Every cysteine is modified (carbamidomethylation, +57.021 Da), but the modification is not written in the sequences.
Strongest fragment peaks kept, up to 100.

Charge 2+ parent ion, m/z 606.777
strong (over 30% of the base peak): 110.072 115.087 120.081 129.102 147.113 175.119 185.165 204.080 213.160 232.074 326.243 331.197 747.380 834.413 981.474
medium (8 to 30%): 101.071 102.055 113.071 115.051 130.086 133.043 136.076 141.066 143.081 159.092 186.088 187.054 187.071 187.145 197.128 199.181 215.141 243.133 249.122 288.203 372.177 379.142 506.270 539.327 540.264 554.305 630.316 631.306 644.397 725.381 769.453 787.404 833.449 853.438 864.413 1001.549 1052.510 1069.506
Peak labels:
y1+: 175.12
y2+: 288.20
y6+: 747.38
y7+: 834.41
y8+: 981.47
y9+: 1052.51
b2+: 232.07
b3+: 379.14
a1+: 133.04
a2+: 204.08
imm(E): 102.06
imm(F): 120.08
imm(W): 159.09
Top candidate: CAFSGSWEIR
Confidence: confident
Theoretical neutral mass: 1211.5393 Da | Explained intensity: 41% | Bond coverage: 6 of 9 | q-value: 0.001

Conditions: Digestion protease: trypsin. The data come from Q Exactive.